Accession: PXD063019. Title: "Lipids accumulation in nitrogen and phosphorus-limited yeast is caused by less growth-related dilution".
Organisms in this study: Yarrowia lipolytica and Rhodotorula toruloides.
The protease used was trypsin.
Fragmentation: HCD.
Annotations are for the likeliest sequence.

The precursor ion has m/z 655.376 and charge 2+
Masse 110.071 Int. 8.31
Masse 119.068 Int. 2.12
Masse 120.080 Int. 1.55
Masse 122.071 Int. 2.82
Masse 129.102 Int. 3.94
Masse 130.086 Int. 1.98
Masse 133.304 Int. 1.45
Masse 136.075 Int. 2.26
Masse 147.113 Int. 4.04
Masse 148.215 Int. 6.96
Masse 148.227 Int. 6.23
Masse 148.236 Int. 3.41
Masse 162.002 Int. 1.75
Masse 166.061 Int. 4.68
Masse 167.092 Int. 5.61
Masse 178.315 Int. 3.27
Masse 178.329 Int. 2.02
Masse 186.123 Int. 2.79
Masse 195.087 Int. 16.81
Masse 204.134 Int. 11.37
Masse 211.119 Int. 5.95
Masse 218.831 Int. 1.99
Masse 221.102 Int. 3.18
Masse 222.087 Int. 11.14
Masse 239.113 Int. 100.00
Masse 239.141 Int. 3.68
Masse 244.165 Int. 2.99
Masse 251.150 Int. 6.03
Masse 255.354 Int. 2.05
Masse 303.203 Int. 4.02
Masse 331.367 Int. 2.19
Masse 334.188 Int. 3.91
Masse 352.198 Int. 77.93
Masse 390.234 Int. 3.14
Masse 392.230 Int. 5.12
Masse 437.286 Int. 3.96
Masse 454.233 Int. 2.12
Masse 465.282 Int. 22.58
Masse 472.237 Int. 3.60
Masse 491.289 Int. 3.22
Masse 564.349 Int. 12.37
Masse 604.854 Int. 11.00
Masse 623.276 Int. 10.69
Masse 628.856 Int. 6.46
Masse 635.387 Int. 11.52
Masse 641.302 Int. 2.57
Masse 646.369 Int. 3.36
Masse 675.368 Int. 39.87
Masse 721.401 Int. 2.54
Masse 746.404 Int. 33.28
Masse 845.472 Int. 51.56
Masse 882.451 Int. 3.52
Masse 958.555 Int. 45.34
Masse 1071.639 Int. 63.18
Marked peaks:
y1 147.113
y2 204.134
y3 303.203
y4 390.234
y7 675.368
y8 746.404
y9 845.472
y10 958.555
y11 1071.639
y12^2+ 604.854
b2 239.113
b3 352.198
b4 465.282
b5 564.349
b6 635.387
y1-H2O 129.102
y1-NH3 130.086
y2-H2O 186.123
b2-H2O 221.102
b3-H2O 334.188
a2 211.119
a4 437.286
prec-H2O^2+ 646.369
int. HL 251.150
int. PSTSV 472.237
immonium H 110.071
Putative peptide: THLIVAPSTSVGK (99%)
Mods: none
Elemental formula: C58H100N16O18
Explained intensity: 82%
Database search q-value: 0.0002